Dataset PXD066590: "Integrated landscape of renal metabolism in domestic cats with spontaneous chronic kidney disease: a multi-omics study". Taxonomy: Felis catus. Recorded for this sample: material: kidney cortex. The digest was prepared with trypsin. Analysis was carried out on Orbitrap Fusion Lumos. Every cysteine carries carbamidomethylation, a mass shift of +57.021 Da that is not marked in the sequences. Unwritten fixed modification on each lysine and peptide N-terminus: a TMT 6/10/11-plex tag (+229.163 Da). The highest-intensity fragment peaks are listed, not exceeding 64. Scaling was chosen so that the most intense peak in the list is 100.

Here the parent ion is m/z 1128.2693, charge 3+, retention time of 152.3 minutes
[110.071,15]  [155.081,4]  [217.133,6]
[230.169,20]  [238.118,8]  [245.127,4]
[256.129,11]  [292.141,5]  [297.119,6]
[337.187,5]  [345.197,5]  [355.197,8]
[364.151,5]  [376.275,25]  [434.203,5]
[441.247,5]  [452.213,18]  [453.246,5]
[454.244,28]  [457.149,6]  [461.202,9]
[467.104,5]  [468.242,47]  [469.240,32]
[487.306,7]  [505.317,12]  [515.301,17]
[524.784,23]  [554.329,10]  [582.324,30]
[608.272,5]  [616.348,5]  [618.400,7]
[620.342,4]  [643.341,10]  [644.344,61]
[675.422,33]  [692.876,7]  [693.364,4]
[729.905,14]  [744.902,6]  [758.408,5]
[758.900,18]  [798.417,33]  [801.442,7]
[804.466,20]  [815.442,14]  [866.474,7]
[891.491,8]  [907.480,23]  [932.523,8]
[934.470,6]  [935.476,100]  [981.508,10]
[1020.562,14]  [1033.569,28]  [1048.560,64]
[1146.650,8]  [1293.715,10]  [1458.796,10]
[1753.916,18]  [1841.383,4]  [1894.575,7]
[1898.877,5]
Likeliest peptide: DGIEPGHIPGTVNIPFTDFLTQEGLEK
ID confidence: 0.99
Next best: none
Modified residues: only the fixed ones | Elemental formula: C148[13C]8H242N34[15N]2O47 | Intensity explained: 80% | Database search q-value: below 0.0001 | Measured neutral mass: 3381.786 Da
Fragment matches: 110.071: H immonium; 155.081: PG internal; 217.133: PF-CO internal; 230.169: cleaved tag; 238.118: PGT-H2O internal; 245.127: PF internal; 256.129: PGT internal; 292.141: PGH internal; 345.197: b1; 355.197: PGTV internal; 364.151: FTD internal; 376.275: y1; 461.202: PFTD internal; 468.242: b7++; 469.240: PGTVN internal; 487.306: a3; 505.317: y2; 515.301: b3; 524.784: b8++; 582.324: PGTVNI internal; 608.272: PFTDF internal; 616.348: a4; 618.400: y3; 643.341: b11-H2O++; 644.344: b4; 675.422: y4; 692.876: b12-H2O++; 758.900: b13++; 798.417: b6; 804.466: y5; 815.442: b14++; 907.480: a7; 932.523: y6; 935.476: b7; 1020.562: a8; 1033.569: y7; 1048.560: b8; 1146.650: y8; 1293.715: y9; 1753.916: y13